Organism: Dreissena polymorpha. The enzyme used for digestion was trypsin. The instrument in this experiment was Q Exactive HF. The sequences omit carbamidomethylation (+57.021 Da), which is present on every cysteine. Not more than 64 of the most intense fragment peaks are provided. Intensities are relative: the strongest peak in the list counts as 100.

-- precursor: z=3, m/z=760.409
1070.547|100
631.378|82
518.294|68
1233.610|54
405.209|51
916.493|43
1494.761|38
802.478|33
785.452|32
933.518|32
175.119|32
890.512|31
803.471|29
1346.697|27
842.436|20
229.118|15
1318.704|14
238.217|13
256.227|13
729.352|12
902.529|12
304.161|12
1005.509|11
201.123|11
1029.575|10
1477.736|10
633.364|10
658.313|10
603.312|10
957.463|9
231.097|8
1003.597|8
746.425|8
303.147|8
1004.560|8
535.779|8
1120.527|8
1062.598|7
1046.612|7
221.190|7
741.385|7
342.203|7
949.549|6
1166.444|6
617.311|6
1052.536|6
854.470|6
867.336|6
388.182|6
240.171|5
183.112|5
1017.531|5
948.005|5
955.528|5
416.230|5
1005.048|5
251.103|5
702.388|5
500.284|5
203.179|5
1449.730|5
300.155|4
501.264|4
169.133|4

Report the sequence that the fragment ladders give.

Precursor neutral mass is 2278.205 Da (m/z 760.409, charge state 3+).

The y series is read from the C-terminus and starts from water plus a proton (19.018):
y1 175.119: +156.101 = R
y2 304.161: +129.042 = E
y3 405.209: +101.048 = T
y4 518.294: +113.085 = L/I
y5 631.378: +113.084 = L/I
y6 802.478: +171.100 = K(+43.01)
y7 933.518: +131.040 = M
y8 1046.612: +113.094 = L/I
Intact peptide (MH+) less the final y ion: 1232.60 = a gap that this step does not resolve

b series read N-terminus first; origin at a proton (1.007):
b2 229.118: +228.111 = a gap (could be D + L/I, or E + V, or M + P, in either order)
b3 342.203: +113.085 = L/I
b 741.385: +399.182 = a gap that this step does not resolve
b 854.470: +113.085 = L/I
b 955.528: +101.058 = T
b 1070.547: +115.019 = D
b 1233.610: +163.063 = Y
b 1346.697: +113.087 = L/I
b 1477.736: +131.039 = M

Together the steps give [gap 228.111]L[gap 399.182]LTDYLMK[Carbamyl]LLTER, with each open stretch written as its mass. I and L are not distinguished.

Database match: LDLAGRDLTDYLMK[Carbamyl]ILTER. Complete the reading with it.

228.111 Da is LD, whose residues add up to 228.111.
399.182 Da is AGRD, whose residues add up to 399.187.
The whole peptide comes to 2278.199 Da, against 2278.205 measured.

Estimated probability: 0.90
Fragment ions: y1+ = 175.119 | y2+ = 304.161 | y3+ = 405.209 | y4+ = 518.294 | y5+ = 631.378 | y6+ = 802.478 | y7+ = 933.518 | y8+ = 1046.612 | b2+ = 229.118 | b3+ = 342.203 | b7+ = 741.385 | b8+ = 854.470 | b9+ = 955.528 | b10+ = 1070.547 | b10++ = 535.779 | b11+ = 1233.610 | b11++ = 617.311 | b12+ = 1346.697 | b13+ = 1477.736 | y3-NH3+ = 388.182 | y4-H2O+ = 500.284 | y4-NH3+ = 501.264 | y6-NH3+ = 785.452 | y7-NH3+ = 916.493 | y8-NH3+ = 1029.575 | y17-NH3++ = 1017.531 | b10-H2O+ = 1052.536 | a2+ = 201.123 | a12+ = 1318.704 | int TE = 231.097 | int DLA = 300.155 | int MK[Carbamyl] = 303.147 | int LMK[Carbamyl] = 416.230